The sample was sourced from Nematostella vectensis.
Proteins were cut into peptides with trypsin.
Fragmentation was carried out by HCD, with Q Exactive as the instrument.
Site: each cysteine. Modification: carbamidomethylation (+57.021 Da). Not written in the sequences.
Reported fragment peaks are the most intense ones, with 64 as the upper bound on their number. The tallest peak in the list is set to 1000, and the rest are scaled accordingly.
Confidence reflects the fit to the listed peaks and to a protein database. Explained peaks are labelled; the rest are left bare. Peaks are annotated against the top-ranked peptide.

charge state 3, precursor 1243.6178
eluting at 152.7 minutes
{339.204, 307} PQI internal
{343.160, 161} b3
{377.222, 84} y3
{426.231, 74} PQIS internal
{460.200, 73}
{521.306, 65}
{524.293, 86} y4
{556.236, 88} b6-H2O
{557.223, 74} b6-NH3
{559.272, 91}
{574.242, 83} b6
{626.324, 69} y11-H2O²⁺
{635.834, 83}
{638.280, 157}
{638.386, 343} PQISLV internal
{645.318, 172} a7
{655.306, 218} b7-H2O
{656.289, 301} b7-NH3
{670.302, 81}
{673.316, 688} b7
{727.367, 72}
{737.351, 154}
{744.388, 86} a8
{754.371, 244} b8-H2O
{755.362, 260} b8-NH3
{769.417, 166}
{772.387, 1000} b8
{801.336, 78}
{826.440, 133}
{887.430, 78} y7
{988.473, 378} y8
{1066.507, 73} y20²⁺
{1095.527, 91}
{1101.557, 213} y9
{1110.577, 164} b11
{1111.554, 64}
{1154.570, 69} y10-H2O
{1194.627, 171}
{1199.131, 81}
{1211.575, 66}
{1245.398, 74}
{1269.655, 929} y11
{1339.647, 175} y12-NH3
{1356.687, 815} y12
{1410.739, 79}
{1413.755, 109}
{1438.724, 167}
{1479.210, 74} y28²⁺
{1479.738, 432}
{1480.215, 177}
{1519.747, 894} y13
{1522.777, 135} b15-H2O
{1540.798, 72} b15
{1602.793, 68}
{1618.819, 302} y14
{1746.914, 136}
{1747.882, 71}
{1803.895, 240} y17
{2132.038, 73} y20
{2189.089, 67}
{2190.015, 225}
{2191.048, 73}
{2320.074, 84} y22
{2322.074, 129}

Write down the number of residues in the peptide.
Peptide length = 36 residues.

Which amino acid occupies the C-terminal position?
Lysine, K.

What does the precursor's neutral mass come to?
3727.832 Da, calculated as (m/z − 1.00728) × 3.

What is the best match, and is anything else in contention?
NVESSGVVPQISLVMGPCAGGAVYSPAITDFTFMVK (prob. 0.99)

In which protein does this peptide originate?
Propionyl-CoA carboxylase beta chain, mitochondrial (NEMVEDRAFT_v1g188859, A7SED5), residues 191 to 226.

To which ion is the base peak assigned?
The identity of the m/z 772.387 peak is b8: the first 8 residues (NVESSGVV), charge 1+.

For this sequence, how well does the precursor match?
The theoretical value, m/z 1243.6173, yields a relative error of +0.4 ppm.

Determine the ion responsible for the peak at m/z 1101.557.
The peak at m/z 1101.557 belongs to y9, i.e. the last 9 residues (ITDFTFMVK), charge 1+.